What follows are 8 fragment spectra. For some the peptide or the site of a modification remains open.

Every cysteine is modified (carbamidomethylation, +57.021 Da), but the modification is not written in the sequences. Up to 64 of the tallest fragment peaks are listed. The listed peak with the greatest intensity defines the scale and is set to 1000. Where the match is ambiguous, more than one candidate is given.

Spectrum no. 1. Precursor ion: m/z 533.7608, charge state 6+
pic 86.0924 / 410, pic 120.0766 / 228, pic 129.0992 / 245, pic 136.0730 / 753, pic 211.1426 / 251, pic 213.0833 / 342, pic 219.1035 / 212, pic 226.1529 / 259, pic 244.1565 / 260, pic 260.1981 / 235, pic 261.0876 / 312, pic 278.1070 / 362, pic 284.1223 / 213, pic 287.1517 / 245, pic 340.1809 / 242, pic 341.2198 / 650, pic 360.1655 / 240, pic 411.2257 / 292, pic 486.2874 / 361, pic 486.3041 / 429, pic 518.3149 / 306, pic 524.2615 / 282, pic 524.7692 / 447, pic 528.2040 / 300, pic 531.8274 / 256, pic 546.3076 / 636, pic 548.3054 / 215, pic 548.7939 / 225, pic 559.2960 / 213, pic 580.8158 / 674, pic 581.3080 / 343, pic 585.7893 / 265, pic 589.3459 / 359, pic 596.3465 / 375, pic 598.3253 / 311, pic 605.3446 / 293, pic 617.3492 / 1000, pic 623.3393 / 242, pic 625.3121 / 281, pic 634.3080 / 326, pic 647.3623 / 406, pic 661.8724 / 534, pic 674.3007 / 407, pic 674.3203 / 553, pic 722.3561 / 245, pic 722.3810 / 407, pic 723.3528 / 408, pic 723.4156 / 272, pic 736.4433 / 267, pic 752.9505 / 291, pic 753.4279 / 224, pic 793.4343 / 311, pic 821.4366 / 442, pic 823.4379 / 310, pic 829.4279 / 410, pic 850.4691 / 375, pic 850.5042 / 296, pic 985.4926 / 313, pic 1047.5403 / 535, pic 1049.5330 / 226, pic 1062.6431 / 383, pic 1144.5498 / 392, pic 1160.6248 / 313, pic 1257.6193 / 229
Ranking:
1. FRLEAPDADELPKGEFDPGQDTYQHPPK (probable)
Annotated peaks: 136.07 immonium Y; 287.15 b2-NH3; 341.22 y3; 411.23 int LEAP; 518.31 a4; 546.31 b4; 559.30 int PKGEF; 585.79 y10++; 617.35 b5; 625.31 y11-H2O++; 634.31 y11++; 674.32 int PKGEFD; 829.43 b7; 985.49 y8; 1144.55 b10; 1257.62 b11

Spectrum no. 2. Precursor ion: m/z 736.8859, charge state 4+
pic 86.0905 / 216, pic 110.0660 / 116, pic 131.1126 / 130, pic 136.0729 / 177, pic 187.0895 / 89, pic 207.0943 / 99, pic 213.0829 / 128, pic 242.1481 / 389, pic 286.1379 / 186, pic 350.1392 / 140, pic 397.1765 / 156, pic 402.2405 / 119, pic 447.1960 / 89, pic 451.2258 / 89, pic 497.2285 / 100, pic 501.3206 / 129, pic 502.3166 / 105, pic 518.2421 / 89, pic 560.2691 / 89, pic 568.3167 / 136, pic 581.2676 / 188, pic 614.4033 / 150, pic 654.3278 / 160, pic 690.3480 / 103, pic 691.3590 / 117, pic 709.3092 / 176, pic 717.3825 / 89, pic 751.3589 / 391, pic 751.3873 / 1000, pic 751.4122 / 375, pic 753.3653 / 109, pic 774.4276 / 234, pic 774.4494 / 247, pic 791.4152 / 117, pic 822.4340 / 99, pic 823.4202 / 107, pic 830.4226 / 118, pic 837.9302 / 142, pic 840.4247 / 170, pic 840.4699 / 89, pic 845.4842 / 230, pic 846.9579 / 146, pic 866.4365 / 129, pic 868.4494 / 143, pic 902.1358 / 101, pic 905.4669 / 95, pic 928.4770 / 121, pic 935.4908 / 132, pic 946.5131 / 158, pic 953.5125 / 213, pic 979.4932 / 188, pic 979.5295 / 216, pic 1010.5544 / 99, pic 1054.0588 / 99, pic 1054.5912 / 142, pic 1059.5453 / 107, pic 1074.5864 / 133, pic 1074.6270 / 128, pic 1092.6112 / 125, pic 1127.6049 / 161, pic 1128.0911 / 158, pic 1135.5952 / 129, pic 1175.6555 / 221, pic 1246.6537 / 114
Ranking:
1. GPEDQTVLLVTVPDFSATQTACLVNLR (probable)
Annotated peaks: 402.24 y3; 501.32 y4; 614.40 y5; 709.31 b7-H2O; 774.43 y6; 837.93 y15-H2O++; 840.42 b8; 845.48 y7; 935.49 b9-H2O; 946.51 y8; 953.51 b9; 1074.59 y9; 1135.60 b11-H2O; 1246.65 y11

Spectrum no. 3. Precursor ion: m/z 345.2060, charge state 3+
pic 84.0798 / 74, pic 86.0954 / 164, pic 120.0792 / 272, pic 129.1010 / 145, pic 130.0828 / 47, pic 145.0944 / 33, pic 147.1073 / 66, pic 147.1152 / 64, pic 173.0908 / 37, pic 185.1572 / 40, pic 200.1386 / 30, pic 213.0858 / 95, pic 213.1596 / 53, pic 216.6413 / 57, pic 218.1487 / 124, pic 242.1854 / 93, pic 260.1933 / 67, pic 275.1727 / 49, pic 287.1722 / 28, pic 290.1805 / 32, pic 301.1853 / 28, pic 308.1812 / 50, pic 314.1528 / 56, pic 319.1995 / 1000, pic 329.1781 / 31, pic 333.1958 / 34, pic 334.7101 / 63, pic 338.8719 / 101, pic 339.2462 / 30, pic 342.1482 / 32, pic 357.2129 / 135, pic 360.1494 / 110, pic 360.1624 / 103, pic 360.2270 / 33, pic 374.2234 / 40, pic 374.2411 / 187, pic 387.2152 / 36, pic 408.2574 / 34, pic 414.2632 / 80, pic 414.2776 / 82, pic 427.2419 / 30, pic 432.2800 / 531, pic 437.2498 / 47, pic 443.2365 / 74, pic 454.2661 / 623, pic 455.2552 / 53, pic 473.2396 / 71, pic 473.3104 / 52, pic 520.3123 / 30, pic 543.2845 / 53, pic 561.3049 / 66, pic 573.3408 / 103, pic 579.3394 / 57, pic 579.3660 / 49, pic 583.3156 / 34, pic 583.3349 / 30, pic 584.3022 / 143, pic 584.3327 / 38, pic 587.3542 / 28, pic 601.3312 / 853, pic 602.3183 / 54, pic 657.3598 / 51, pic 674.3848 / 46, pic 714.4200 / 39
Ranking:
1. LVFSNVNLK (secure)
Annotated peaks: 84.08 immonium K-NH3; 86.10 immonium L/I; 120.08 immonium F; 129.10 y1-H2O; 147.12 y1; 213.16 b2; 242.19 y2-H2O; 260.19 y2; 329.18 y6-NH3++; 357.21 y3-NH3; 360.23 b3; 374.24 y3; 473.31 y4; 561.30 b5; 587.35 y5; 657.36 y6-NH3; 674.38 y6

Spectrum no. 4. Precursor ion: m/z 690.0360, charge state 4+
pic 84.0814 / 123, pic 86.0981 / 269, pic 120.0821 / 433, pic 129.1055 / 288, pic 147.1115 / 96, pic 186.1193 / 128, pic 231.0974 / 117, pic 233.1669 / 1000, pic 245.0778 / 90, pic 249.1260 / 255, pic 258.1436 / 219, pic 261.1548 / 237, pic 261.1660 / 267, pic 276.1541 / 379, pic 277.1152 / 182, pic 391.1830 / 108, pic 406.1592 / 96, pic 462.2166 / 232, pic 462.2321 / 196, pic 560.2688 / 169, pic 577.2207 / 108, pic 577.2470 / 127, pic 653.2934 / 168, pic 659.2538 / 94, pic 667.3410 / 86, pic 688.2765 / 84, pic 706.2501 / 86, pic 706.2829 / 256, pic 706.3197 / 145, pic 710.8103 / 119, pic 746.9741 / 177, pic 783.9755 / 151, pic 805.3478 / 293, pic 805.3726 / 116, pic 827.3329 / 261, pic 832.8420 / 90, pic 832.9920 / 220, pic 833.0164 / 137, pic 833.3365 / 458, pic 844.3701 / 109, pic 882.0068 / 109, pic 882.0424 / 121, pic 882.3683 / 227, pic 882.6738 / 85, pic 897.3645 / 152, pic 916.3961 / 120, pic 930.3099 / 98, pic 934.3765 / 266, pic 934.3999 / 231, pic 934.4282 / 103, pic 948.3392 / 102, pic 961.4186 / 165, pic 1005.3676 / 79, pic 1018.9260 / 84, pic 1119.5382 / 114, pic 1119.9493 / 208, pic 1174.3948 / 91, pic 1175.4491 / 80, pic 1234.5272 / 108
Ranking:
1. LFEESDDKEDEDADGKEVEDADEK (secure)
Annotated peaks: 84.08 immonium K-NH3; 86.10 immonium L/I; 120.08 immonium F; 147.11 y1; 233.17 a2; 245.08 int ED; 258.14 y2-H2O; 261.15 b2; 276.15 y2; 391.18 y3; 406.16 int FEE; 462.22 y4; 560.27 y10++; 577.25 y5; 653.29 y12++; 688.28 y6-H2O; 706.28 y6; 710.81 y13++; 746.97 y20+++; 805.35 y7; 832.84 y15++; 832.99 y22+++; 882.01 y23+++; 897.36 y16++; 916.40 y8-H2O; 934.40 y8; 961.42 y17++; 1018.93 y18++; 1119.54 y10; 1119.95 y20++; 1175.45 b21-NH3++; 1234.53 y11

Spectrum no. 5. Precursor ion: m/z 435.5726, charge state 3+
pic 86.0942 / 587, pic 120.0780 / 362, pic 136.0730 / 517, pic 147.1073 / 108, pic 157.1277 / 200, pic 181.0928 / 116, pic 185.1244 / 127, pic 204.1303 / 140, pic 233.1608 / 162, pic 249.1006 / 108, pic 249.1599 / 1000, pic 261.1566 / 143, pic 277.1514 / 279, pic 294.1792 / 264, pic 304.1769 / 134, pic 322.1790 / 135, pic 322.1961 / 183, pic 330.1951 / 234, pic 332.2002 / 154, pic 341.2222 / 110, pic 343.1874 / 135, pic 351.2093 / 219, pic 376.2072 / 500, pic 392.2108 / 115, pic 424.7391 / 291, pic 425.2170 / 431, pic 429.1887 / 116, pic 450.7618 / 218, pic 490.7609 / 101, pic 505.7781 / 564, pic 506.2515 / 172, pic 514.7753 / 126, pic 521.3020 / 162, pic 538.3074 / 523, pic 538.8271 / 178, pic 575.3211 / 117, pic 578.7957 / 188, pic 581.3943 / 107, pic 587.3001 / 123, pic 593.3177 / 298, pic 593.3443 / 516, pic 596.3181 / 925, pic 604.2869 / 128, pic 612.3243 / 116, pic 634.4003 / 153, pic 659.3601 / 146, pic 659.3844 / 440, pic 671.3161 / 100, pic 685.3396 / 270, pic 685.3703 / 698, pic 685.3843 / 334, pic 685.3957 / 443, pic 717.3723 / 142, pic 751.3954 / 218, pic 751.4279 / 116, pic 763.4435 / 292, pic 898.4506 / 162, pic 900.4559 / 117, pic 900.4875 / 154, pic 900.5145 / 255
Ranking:
1. LYQHEINLFK (secure)
Annotated peaks: 86.09 immonium L/I; 120.08 immonium F; 136.07 immonium Y; 249.16 a2; 261.16 y4++; 277.15 b2; 294.18 y2; 429.19 int YQH; 505.78 y8-H2O++; 514.78 y8++; 521.30 y4; 587.30 y9-H2O++; 596.32 y9++; 634.40 y5; 671.32 b5; 763.44 y6; 898.45 b7; 900.49 y7

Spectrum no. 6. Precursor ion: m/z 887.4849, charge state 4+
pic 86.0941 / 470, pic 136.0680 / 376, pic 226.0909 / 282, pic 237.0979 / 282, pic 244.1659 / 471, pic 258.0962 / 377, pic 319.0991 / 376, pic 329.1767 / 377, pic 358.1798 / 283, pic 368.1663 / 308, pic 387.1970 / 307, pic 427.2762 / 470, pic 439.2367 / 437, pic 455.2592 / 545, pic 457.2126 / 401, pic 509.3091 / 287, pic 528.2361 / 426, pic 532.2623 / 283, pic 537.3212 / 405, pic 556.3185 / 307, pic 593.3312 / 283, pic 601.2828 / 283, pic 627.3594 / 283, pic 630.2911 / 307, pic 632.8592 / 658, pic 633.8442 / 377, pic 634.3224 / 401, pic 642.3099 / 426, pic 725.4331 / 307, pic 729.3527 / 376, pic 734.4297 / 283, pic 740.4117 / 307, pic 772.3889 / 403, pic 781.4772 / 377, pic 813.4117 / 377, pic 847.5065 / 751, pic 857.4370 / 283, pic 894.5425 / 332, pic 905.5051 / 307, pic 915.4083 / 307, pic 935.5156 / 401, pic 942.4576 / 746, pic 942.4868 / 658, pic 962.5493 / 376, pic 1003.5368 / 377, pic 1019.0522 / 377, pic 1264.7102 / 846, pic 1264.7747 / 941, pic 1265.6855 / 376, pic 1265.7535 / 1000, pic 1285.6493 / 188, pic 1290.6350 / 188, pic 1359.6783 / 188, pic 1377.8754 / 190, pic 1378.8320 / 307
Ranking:
1. AVGNIVTGDDIQTQVILNCSALPCLLHLLSSPK (uncertain)
Annotated peaks: 244.17 y2; 455.26 b5; 632.86 y11++; 894.54 y8; 942.46 b10; 1264.71 y11

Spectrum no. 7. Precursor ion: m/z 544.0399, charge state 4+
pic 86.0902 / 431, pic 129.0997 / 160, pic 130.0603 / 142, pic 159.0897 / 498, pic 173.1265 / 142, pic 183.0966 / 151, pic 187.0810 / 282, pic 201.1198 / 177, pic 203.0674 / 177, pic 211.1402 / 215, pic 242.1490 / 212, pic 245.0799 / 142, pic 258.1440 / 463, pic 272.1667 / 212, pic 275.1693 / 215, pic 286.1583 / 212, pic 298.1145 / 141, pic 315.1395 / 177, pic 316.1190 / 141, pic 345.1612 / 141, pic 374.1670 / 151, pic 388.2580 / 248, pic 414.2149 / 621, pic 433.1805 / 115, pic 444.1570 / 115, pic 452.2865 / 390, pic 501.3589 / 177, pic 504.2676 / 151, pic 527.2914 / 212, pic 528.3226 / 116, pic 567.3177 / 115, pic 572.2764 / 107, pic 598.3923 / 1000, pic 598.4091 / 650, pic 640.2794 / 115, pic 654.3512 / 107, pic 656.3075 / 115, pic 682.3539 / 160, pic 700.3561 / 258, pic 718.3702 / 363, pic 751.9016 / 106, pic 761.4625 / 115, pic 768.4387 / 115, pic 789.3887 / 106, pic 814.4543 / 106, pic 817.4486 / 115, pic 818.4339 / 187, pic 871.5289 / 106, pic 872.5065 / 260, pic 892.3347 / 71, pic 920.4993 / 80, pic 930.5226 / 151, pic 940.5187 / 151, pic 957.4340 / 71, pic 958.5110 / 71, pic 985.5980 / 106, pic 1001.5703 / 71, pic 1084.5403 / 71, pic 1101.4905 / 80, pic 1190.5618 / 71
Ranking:
1. VWQISDQTCAISWPLLQK (probable)
Annotated peaks: 159.09 immonium W; 258.14 y2-NH3; 275.17 y2; 286.16 b2; 345.16 int CAI; 388.26 y3; 414.21 b3; 452.29 int PLLQ; 527.29 b4; 528.32 y9++; 598.39 y5

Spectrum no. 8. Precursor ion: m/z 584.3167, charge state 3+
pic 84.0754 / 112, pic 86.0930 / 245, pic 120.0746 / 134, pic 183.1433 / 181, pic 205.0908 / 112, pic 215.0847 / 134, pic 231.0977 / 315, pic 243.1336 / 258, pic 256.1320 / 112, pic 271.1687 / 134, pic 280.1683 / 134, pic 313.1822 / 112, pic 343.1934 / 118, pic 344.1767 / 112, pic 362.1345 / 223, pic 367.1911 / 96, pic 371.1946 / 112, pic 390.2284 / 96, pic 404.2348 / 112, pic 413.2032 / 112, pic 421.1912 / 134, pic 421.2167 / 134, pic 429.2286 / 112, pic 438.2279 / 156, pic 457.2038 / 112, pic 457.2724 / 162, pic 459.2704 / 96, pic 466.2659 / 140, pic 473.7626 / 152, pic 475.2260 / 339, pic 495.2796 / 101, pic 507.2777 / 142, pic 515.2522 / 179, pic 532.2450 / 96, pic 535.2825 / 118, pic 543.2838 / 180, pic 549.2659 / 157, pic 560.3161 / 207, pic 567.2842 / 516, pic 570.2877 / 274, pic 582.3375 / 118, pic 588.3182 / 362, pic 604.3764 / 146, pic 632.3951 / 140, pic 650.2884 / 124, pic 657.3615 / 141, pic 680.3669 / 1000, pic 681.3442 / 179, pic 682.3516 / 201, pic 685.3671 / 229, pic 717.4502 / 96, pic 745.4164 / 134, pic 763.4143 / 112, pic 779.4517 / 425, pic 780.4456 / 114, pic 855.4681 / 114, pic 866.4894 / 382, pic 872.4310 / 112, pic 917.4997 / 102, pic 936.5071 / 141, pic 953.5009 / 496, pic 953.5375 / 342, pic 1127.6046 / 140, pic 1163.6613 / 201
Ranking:
1. MTELLPLSSVLEQYK (secure)
Annotated peaks: 215.08 b2-H2O; 362.13 b3; 371.19 int LEQ; 390.23 y6++; 421.22 y3-NH3; 438.23 y3; 457.20 b4-H2O; 457.27 int TELL; 475.23 b4; 549.27 y4-H2O; 560.32 a5; 567.28 y4; 570.29 b5-H2O; 588.32 b5; 680.37 y5; 685.37 b6; 780.45 b7-H2O; 953.50 y8; 1163.66 y10

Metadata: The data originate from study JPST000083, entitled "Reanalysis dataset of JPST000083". Source species: Homo sapiens. Digestion enzyme: trypsin. The instrument in this experiment was TripleTOF 5600.